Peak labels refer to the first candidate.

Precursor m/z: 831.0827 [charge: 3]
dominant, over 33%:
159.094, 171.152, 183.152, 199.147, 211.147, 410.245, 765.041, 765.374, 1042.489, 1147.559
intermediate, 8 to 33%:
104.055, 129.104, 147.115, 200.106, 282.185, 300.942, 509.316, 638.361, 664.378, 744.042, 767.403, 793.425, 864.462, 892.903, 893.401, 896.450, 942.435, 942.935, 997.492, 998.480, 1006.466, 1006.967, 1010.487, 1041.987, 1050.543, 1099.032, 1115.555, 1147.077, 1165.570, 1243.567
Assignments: y1 147.115, y5 664.378, y6 793.425, y7 864.462, y8 1050.543, y9 1165.570, y14^2 892.903, y15^2 942.435, y16^2 1006.466, y17^2 1041.987, y19^3 765.041, b2 199.147, y1-18 129.104, y9-18 1147.559, a2 171.152, internal-PLA 282.185, internal-PLAQ 410.245, internal-PLAQV 509.316, internal-PLAQVE 638.361, Imm-M 104.055, Imm-W 159.094, y19^3 iso1 765.374, y14^2 iso1 893.401, y15^2 iso1 942.935, y16^2 iso1 1006.967, y17^2 iso1 1042.489
Best hit: VVPLAQVEEETMDWAEEM[Oxidation]LKK
Probability correct: 90%
Runners-up: none found
Chemical formula: C109H175N25O37S2
Explained intensity: 71%
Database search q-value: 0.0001
Protein: 1,4-dihydroxy-2-naphthoyl-CoA synthase (menB, A0A1D2LP08)
Protein's organism: Brochothrix thermosphacta
Neutral mass: 2490.226 Da

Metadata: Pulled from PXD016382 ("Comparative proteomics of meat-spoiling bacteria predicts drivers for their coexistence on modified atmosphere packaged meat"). The sample: material: bacterial cells; medium: meat simulation medium; time: exponential growth phase. Digested with trypsin. Instrument: Q Exactive HF-X, HCD.